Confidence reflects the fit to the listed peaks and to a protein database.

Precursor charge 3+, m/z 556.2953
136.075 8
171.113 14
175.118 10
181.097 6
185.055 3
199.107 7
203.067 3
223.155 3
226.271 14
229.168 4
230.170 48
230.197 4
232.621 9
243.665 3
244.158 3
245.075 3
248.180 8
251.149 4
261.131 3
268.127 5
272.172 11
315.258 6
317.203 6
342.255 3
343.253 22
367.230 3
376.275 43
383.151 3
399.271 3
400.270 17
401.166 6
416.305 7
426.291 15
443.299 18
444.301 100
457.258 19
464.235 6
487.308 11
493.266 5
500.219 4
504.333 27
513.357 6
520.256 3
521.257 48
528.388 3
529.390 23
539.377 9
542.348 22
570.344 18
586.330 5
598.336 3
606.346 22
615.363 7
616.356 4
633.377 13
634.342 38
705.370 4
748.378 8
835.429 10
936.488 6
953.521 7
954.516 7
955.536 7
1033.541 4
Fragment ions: 230.170 -> whole tag, 244.158 -> y2-NH3^2, 317.203 -> b1, 376.275 -> y1, 401.166 -> int(PTSD), 457.258 -> b3-CH4SO, 464.235 -> b2, 487.308 -> y2-NH3, 493.266 -> a3, 504.333 -> y2, 521.257 -> b3, 570.344 -> b4-CH4SO, 606.346 -> a4, 615.363 -> y3-H2O, 616.356 -> y3-NH3, 633.377 -> y3, 634.342 -> b4, 835.429 -> y5, 936.488 -> y6, 1033.541 -> y7
Peptide candidates:
  [+229.1629]-SM[+15.9949]GLPTSDEQK[+229.1629], 99%
Modified residues: a TMT 6/10/11-plex tag on the N-terminus, oxidation on M2 and a TMT 6/10/11-plex tag on K11
Error: -0.5 ppm
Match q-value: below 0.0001
Protein: Nuclear migration protein nudC (NUDC, Q9Y266)
Location: 298-308
Taxon: Homo sapiens
Observed mass: 1665.864 Da

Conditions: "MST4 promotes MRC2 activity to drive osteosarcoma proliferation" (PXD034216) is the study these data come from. Sample: Homo sapiens. Proteolysis: trypsin. Spectra were recorded on Orbitrap Fusion using HCD fragmentation.